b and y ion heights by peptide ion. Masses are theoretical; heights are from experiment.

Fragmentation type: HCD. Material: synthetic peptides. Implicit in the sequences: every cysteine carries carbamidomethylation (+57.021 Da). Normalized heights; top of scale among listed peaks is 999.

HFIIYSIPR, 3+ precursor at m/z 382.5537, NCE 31
136.589 40 y(2)²⁺
175.119 350 y(1)
272.172 939 y(2)
285.135 799 b(2)
318.179 20 y(5)²⁺
381.203 190 b(6)²⁺
385.256 170 y(3)
398.219 769 b(3)
472.288 999 y(4)
511.303 370 b(4)
635.351 300 y(5)
674.366 40 b(5)
761.398 20 b(6)

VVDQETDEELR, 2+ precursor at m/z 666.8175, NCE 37
175.119 280 y(1)
199.144 280 b(2)
288.203 370 y(2)
314.171 90 b(3)
417.246 180 y(3)
546.288 529 y(4)
661.315 220 y(5)
762.363 609 y(6)
891.405 519 y(7)
1019.464 390 y(8)
1134.491 999 y(9)
1233.559 120 y(10)

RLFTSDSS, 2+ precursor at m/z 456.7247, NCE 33
106.050 250 y(1)
193.082 180 y(2)
270.192 100 b(2)
417.261 190 b(3)
518.309 160 b(4)
605.341 150 b(5)
720.367 999 b(6)
807.400 120 b(7)

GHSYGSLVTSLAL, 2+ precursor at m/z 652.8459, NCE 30
132.102 301 y(1)
195.088 127 b(2)
203.139 809 y(2)
282.120 48 b(3)
316.223 63 y(3)
351.664 174 b(7)²⁺
401.198 999 b(8)²⁺
451.722 301 b(9)²⁺
495.238 111 b(10)²⁺
502.204 48 b(5)
551.780 79 b(11)²⁺
589.237 127 b(6)
702.321 888 b(7)
801.389 745 b(8)
902.437 222 b(9)
989.469 555 b(10)
1102.553 190 b(11)
1173.590 143 b(12)

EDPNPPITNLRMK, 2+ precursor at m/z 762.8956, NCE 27
245.077 20 b(2)
342.130 20 b(3)
456.173 50 b(4)
486.787 20 y(8)²⁺
535.313 759 y(9)²⁺
553.225 30 b(5)
592.334 30 y(10)²⁺
640.861 999 y(11)²⁺
661.381 20 y(5)
698.374 80 y(12)²⁺
972.566 150 y(8)
1069.619 370 y(9)
1183.662 30 y(10)

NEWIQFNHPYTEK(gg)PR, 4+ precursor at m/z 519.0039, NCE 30
136.589 80 y(2)²⁺
175.119 110 y(1)
244.093 330 b(2)
257.658 30 y(3)²⁺
272.172 999 y(2)
430.172 310 b(3)
468.234 40 y(10)³⁺
502.762 290 y(7)²⁺
510.920 30 y(11)³⁺
514.310 170 y(3)
543.256 80 b(4)
548.615 50 y(12)³⁺
571.291 160 y(8)²⁺
628.313 160 y(9)²⁺
643.352 160 y(4)
701.847 589 y(10)²⁺
744.400 160 y(5)
765.876 519 y(11)²⁺
822.418 310 y(12)²⁺
907.463 80 y(6)
1004.516 400 y(7)

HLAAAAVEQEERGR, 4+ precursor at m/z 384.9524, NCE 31
175.119 200 y(1)
194.624 40 y(3)²⁺
232.140 60 y(2)
251.150 230 b(2)
259.146 100 y(4)²⁺
322.187 160 b(3)
323.667 40 y(5)²⁺
387.696 270 y(6)²⁺
388.242 20 y(3)
393.224 330 b(4)
452.218 999 y(7)²⁺
464.262 410 b(5)
501.752 669 y(8)²⁺
517.284 40 y(4)
535.299 300 b(6)
537.270 280 y(9)²⁺
572.789 40 y(10)²⁺
634.367 10 b(7)
646.327 20 y(5)

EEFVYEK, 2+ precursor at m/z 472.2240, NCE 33
147.113 490 y(1)
259.092 90 b(2)
276.155 300 y(2)
343.181 10 y(5)²⁺
406.161 20 b(3)
439.219 999 y(3)
505.229 10 b(4)
538.287 440 y(4)
685.356 340 y(5)
814.398 40 y(6)